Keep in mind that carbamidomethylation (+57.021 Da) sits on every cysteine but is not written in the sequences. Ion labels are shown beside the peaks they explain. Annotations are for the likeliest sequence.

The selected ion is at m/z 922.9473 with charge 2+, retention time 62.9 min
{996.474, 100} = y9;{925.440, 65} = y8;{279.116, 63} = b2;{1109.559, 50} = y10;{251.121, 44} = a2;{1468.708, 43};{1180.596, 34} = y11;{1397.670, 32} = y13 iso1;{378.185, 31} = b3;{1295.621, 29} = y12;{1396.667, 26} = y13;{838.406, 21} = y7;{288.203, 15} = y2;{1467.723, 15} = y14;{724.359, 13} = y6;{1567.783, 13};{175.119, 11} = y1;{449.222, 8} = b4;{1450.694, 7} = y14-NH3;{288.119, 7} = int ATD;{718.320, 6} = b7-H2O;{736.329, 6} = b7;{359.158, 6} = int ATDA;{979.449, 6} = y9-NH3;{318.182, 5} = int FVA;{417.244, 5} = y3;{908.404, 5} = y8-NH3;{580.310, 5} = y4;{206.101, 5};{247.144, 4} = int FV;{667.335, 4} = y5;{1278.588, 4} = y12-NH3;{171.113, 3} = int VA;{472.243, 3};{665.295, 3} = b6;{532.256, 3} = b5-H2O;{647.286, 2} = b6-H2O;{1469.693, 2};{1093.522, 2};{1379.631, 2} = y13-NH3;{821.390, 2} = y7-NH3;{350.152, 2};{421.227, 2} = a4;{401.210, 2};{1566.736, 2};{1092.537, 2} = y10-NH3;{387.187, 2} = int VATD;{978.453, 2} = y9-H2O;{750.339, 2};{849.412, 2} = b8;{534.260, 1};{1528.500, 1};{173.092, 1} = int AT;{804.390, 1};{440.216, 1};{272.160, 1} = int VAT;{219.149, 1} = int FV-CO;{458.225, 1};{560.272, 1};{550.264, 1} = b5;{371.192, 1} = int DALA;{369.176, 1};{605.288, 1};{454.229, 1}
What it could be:
1) MFVATDALASNGSYEIR, firm, 99%
PTMs: none; Calculated monoisotopic mass: 1843.8774 Da; Precursor mass error: +1.4 ppm; Matched intensity: 88%; Backbone bonds with an ion: 15 of 16; Protein's organism: Sordaria macrospora; Measured neutral mass: 1843.880 Da

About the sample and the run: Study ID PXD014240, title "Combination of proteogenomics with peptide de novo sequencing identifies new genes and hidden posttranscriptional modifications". This sample is of Sordaria macrospora origin. Sample conditions: strain: R19027 (wild type); genotype: wild type; genome: PRJNA391581; material: mycelium; time: 7 days; medium: BMM liquid medium; method: trypsin digestion, pH 8. Peptides were produced with trypsin as the protease.